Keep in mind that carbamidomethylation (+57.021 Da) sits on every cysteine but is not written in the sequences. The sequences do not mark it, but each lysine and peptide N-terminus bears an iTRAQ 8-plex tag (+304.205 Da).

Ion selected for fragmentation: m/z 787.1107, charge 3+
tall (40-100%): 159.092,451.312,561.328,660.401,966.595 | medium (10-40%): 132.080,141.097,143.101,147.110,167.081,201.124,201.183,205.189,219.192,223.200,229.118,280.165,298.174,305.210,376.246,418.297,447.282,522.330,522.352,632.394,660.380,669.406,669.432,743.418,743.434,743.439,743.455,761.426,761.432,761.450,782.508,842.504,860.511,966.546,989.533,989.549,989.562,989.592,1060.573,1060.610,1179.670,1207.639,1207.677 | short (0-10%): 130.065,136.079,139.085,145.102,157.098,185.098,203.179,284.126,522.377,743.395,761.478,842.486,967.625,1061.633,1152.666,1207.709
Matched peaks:
* 451.312 = y(1) +K
* 522.352 = y(2) +A
* 669.432 = y(3) +F
* 782.508 = y(4) +L
* 966.595 = y(6) +PS
* 1152.666 = y(7) +W
* 376.246 = b(1) +A
* 447.282 = b(2) +A
* 561.328 = b(3) +N
* 660.401 = b(4) +V
* 761.450 = b(5) +T
* 860.511 = b(6) +V
* 989.562 = b(7) +E
* 1060.610 = b(8) +A
* 1207.677 = b(9) +F
* 743.434 = b(5)-H2O
* 842.504 = b(6)-H2O
* 1179.670 = a(9)
* 201.124 = int(VT)
* 229.118 = int(VE)
* 280.165 = int(PSL-H2O)
* 298.174 = int(PSL)
* 159.092 = immonium W
* 305.210 = cleaved tag
Sequence: AANVTVEAFWPSLFAK
ID confidence: very high
Could also be: none in contention
Modifications: only the fixed ones | Elemental formula: C98[13C]14H171N25[15N]2O28 | Calculated mass: 2358.3197 Da | Precursor error: -4.0 ppm | Intensity explained: 55% | From protein: 60S acidic ribosomal protein (Ahy_A10g048965, A0A445B6A4) | Location: 33-48

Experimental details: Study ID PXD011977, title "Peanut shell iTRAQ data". The biological source of the sample is Arachis hypogaea. Recorded for this sample: run type: fraction series; material: shell; extract: high-pH reversed-phase peptide fraction; itraq channels: mixed treatment conditions. The protein sample was treated with trypsin for digestion. Measured on TripleTOF 5600.